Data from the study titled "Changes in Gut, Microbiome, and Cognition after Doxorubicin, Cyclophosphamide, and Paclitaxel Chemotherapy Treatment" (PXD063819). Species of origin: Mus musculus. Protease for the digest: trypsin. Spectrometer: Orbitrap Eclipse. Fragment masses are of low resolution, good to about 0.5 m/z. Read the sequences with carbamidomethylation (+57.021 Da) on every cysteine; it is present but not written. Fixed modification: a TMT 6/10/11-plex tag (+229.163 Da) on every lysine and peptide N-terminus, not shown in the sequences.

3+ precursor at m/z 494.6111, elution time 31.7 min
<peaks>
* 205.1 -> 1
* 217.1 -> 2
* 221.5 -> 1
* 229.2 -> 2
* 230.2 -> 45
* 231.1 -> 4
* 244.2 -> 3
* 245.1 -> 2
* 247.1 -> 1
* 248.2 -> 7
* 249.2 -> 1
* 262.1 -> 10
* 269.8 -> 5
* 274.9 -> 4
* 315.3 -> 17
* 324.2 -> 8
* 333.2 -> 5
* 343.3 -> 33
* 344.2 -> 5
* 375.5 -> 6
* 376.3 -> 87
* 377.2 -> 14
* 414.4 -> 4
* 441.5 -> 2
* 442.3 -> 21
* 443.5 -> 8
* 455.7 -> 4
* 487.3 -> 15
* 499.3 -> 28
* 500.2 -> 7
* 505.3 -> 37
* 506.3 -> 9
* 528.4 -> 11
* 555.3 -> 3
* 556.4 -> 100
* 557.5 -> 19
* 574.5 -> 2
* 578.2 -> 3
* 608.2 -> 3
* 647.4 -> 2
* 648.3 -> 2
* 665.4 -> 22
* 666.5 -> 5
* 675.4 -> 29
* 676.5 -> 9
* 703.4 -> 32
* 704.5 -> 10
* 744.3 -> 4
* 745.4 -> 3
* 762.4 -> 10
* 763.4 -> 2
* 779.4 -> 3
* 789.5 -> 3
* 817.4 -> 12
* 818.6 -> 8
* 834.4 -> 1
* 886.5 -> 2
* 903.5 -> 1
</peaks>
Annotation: b4-H2O++ (269.8), a1+ (315.3), y3++ (333.2), b1+ (343.3), y1+ (376.3), y1+ isotope (377.2), a2+ (414.4), b2+ (442.3), y2-H2O+ (487.3), b3+ (499.3), b3+ isotope (500.2), y2+ (505.3), y2+ isotope (506.3), b4+ (556.4), b4+ isotope (557.5), y3-H2O+ (647.4), y3-NH3+ (648.3), y3+ (665.4), y3+ isotope (666.5), b5+ (703.4), b5+ isotope (704.5), y4-NH3+ (762.4), y4-NH3+ isotope (763.4), y4+ (779.4), b6+ (817.4), b6+ isotope (818.6)
Interpretation: IVGGFNCEK (99%)
Formula: C60[13C]8H110N14[15N]2O18S; Backbone bonds with an ion: 8 of 8; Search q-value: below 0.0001; Measured neutral mass: 1480.811 Da; Order taken from the database: none